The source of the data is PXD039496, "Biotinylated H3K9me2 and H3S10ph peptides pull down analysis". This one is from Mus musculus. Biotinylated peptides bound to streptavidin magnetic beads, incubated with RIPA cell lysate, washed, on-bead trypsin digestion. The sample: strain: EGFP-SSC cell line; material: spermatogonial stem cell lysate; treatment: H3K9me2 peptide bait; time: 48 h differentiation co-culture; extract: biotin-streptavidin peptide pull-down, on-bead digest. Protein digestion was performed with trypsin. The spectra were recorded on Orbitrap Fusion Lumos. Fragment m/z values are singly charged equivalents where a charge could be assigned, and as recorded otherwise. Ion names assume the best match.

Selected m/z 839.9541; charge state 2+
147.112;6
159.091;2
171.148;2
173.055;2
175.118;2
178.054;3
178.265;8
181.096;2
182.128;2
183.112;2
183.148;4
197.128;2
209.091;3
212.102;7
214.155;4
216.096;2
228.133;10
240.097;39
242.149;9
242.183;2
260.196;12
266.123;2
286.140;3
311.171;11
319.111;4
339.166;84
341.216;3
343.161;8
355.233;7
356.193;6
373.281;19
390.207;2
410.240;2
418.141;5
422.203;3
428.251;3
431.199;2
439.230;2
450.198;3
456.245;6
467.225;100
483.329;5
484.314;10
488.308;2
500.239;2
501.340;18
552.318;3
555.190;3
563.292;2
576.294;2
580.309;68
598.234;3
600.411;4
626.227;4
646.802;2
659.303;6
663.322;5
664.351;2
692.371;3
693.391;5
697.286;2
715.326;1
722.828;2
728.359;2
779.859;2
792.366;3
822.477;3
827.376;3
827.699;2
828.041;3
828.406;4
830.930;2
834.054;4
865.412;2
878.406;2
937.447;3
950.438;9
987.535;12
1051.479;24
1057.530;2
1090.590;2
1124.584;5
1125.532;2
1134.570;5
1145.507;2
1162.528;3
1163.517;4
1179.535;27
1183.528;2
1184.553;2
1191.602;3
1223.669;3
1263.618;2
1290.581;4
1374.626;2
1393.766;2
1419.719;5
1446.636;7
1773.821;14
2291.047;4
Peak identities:
147.112  y1
260.196  y2
488.308  y4
987.535  y9
1124.584  y10
1223.669  y11
1393.766  y13
286.140  b2
343.161  b3
456.245  b4
692.371  b6
1191.602  b11
1419.719  b13
428.251  a4
Best candidate: (+57.02)-VEGIVHPTTAEIDLK
Match confidence: 40%
Observed mass: 1677.894 Da